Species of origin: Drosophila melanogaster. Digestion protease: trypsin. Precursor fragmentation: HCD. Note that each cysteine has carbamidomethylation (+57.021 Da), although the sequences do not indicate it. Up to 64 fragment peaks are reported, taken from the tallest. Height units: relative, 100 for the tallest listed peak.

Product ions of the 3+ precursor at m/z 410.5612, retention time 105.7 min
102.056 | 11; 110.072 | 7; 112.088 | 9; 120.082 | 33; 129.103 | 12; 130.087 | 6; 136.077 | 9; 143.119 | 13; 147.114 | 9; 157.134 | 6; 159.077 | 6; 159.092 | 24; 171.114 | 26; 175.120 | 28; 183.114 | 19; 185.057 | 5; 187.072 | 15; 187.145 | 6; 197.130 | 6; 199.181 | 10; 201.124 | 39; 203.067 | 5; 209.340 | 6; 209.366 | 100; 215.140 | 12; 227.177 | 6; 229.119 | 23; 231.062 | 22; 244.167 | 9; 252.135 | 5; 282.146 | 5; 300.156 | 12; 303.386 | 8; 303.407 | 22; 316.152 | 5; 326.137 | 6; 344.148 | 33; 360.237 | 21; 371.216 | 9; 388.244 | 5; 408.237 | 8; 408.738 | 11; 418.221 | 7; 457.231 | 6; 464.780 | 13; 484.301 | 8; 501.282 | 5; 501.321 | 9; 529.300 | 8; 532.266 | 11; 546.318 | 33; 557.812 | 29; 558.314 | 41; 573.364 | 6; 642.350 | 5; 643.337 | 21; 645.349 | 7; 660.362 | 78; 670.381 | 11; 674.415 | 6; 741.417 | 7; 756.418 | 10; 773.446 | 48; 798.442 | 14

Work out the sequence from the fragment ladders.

The precursor sits at m/z 410.5612 with charge 3+, so the neutral mass is 1228.662 Da.

y series, reading in from the C-terminus, initial value water plus a proton (19.018):
y1 147.114: +128.096 = K
y3 360.237: +213.123 = a gap (could be G + R, or N + V, in either order)
y4 546.318: +186.081 = W
y5 660.362: +114.044 = N
y6 773.446: +113.084 = L/I
MH+ - last y ion: 456.22 = an unread stretch

Reading the b ions from the N-terminus, with a proton (1.007) as the start:
b2 229.119: +228.112 = a gap (could be D + L/I, or E + V, or M + P, in either order)
b3 344.148: +115.029 = D
b4 457.231: +113.083 = L/I

So far the sequence reads [228.112 Da]DLLNW[213.123 Da]K, with masses in place of the unread parts. Each L may be isoleucine.

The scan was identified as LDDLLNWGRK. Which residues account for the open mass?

LD accounts for the 228.112 gap (calc. 228.111).
GR accounts for the 213.123 gap (calc. 213.123).
Peptide mass: 1228.656 Da (calculated).

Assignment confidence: 0.99
Matched peaks: 660.362 -> y5+ | 773.446 -> y6+ | 201.124 -> a2+ | 344.148 -> b3+ | 546.318 -> y4+ | 159.092 -> Imm-W | 229.119 -> b2+ | 360.237 -> y3+ | 643.337 -> y5-NH3+ | 129.103 -> y1-H2O+ | 756.418 -> y6-NH3+ | 147.114 -> y1+ | 112.088 -> Imm-R-NH3 | 130.087 -> y1-NH3+ | 326.137 -> b3-H2O+ | 457.231 -> b4+ | 501.282 -> y8++ | 316.152 -> a3+